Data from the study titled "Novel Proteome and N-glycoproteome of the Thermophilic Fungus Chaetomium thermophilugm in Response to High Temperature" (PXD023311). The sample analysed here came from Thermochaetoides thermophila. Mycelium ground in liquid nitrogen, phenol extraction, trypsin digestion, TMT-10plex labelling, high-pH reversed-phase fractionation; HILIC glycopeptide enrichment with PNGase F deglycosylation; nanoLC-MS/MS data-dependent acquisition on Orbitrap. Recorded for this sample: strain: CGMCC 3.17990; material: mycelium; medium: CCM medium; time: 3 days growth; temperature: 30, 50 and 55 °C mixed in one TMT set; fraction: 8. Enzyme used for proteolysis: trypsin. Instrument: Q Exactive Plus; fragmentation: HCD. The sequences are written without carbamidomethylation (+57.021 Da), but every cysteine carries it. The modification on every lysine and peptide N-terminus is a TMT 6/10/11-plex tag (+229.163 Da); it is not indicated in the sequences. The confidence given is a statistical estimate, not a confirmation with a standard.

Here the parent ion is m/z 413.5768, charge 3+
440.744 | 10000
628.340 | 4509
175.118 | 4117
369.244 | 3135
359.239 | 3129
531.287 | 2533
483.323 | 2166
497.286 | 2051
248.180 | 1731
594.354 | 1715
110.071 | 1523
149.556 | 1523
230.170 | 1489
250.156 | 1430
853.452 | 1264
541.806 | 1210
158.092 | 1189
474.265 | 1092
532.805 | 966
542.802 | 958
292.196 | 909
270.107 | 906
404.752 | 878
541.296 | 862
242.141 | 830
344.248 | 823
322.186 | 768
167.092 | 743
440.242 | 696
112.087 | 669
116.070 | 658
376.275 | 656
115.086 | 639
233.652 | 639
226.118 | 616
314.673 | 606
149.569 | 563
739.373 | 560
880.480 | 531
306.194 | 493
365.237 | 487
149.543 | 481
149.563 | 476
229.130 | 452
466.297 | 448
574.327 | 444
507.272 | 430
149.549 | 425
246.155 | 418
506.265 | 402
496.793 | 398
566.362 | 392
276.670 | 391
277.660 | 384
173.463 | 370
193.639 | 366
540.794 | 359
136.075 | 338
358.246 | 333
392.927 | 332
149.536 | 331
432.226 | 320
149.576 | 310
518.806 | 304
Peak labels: {"immonium R-NH3": 112.087, "y(1)-NH3": 158.092, "y(1)": 175.118, "b(1)²⁺": 193.639, "int. PQ": 226.118, "y(2)-NH3": 229.130, "intact tag": 230.170, "b(2)-NH3²⁺": 233.652, "y(2)": 246.155, "int. PGD": 270.107, "b(3)²⁺": 306.194, "y(6)²⁺": 314.673, "y(3)": 359.239, "b(6)-NH3²⁺": 432.226, "b(6)²⁺": 440.744, "b(2)-NH3": 466.297, "y(4)": 474.265, "b(2)": 483.323, "b(7)²⁺": 497.286, "y(5)": 531.287, "b(8)²⁺": 532.805, "b(3)-NH3": 594.354, "y(6)": 628.340, "y(7)-NH3": 739.373, "y(8)": 853.452, "b(6)": 880.480}
Sequence: RPQPGDLAR (0.99)
PTMs: only the fixed ones
Formula: C50[13C]4H92N17[15N]O15
Monoisotopic mass: 1237.7094 Da
Cleavages seen: 8 of 8
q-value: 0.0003
From protein: Mediator of RNA polymerase II transcription subunit 1 (CTHT_0063280, G0SEC7)
Position in protein: 708-716
Species: Chaetomium thermophilum
Residues the ladder does not order: none